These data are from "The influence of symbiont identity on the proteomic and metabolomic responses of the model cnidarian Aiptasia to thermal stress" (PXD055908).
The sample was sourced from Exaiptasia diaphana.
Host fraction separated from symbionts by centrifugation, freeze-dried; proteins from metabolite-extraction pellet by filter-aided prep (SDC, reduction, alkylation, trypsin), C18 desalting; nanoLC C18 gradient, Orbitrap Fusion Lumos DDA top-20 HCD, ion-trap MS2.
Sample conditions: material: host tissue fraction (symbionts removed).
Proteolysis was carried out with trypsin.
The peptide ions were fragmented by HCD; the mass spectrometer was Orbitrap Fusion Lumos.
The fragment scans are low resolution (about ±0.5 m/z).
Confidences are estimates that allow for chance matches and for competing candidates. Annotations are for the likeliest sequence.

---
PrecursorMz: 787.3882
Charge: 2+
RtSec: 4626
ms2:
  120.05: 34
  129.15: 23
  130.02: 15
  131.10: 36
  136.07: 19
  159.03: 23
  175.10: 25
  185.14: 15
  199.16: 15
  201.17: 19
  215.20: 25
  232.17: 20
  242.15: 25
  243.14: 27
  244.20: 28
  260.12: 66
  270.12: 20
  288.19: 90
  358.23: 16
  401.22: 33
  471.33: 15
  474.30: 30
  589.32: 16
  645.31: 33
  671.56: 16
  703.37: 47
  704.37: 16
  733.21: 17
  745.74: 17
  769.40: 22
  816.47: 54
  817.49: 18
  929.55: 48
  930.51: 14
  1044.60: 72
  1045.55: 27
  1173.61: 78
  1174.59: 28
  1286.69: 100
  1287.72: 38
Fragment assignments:
175.10 y1
232.17 y2
474.30 y4
589.32 y5
703.37 y6
816.47 y7
929.55 y8
1044.60 y9
1173.61 y10
1286.69 y11
159.03 b1
288.19 b2
401.22 b3
645.31 b5
215.20 y2-17
270.12 b2-18
131.10 a1
260.12 a2
704.37 y6 M+1
817.49 y7 M+1
930.51 y8 M+1
1045.55 y9 M+1
1174.59 y10 M+1
1287.72 y11 M+1
Best hit: [+57.0215]-TELEDLLNDLEGR (prob. 80%)
Measured neutral mass: 1572.762 Da